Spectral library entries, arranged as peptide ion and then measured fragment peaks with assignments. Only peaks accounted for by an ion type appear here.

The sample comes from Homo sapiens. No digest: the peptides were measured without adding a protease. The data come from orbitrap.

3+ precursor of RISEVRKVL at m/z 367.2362
84.080, 4 = K-NH3 immonium
86.097, 83 = L/I immonium
102.055, 2 = E immonium
132.102, 32 = y1
270.193, 4 = b2
307.720, 18 = y5 2+
357.224, 4 = b3
362.709, 2 = b6-NH3 2+
384.272, 7 = internal VRK
426.264, 3 = b7-H2O 2+
426.756, 7 = b7-NH3 2+
458.270, 9 = a4
475.796, 10 = b8-H2O 2+
486.266, 25 = b4
724.412, 3 = b6-NH3
741.436, 16 = b6
830.501, 3 = y7
869.531, 100 = b7
940.604, 92 = a8
968.598, 25 = b8
1099.694, 68 = p
Confidence: 0.99

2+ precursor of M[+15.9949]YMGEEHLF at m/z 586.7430
86.097, 39 = L/I immonium
104.053, 7 = M immonium
110.071, 29 = H immonium
120.081, 19 = F immonium
136.076, 100 = Y immonium
166.086, 8 = y1
247.108, 6 = b2-CH4SO
283.111, 42 = a2
311.107, 10 = b2
378.147, 4 = b3-CH4SO
380.194, 4 = internal EHL
416.229, 7 = y3
442.145, 7 = b3
453.171, 12 = internal GEEH
731.335, 18 = y6
757.254, 3 = b6
830.311, 25 = b7-CH4SO
862.374, 14 = y7
Confidence: 0.98

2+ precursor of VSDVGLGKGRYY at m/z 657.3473
129.102, 7 = internal VG-CO
136.076, 8 = Y immonium
157.096, 1 = internal VG
159.113, 6 = a2
169.097, 2 = b2-H2O
182.081, 3 = y1
186.123, 2 = internal GK
187.108, 12 = b2
215.103, 2 = internal DV
270.180, 1 = internal VGL
272.124, 3 = internal DVG
284.124, 14 = b3-H2O
302.134, 29 = b3
359.156, 7 = internal SDVG
372.195, 2 = y6 2+
373.208, 8 = a4
401.205, 1 = b4
428.739, 3 = y7 2+
430.227, 2 = a5
440.213, 1 = b5-H2O
458.224, 3 = b5
485.275, 2 = b10 2+
543.313, 1 = a6
558.266, 17 = y4
571.306, 1 = b6
686.359, 11 = y5
726.353, 2 = y6-NH3
743.382, 59 = y6
856.465, 17 = y7
896.469, 2 = y8-NH3
913.487, 100 = y8
1012.548, 44 = y9
1127.581, 27 = y10
1214.605, 37 = y11
1313.687, 88 = p
Confidence: 0.99